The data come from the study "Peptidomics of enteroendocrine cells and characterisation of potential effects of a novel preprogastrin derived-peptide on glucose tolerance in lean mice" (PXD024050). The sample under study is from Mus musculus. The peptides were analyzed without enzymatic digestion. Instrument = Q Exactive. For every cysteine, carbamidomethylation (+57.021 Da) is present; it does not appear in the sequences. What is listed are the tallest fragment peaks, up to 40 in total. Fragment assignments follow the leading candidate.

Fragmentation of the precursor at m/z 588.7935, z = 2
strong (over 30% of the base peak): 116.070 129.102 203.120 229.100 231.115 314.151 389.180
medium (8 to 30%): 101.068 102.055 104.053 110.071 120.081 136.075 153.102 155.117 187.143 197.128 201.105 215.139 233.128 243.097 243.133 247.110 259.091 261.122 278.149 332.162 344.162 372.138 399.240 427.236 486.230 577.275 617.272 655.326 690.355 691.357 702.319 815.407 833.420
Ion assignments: 116.070 -> y1 +P, 247.110 -> y2 +M, 344.162 -> y3 +P, 231.115 -> b2 +VM, 332.162 -> b3 +T, 833.420 -> b7, 229.100 -> y2-H2O, 314.151 -> b3-H2O, 427.236 -> b4-H2O, 815.407 -> b7-H2O, 203.120 -> a2, 389.180 -> PYQ internal, 486.230 -> PYQP internal, 617.272 -> PYQPM internal, 104.053 -> imm M, 136.075 -> imm Y
Top hit: VMTIPYQPMP (99%)
Mods: none | Formula: C54H85N11O14S2 | Calculated monoisotopic mass: 1175.5719 Da | Precursor error: +0.5 ppm | Explained intensity: 57% | Taxon: Mus musculus | Residues whose order the peaks leave open: V1-M2, I4-Q7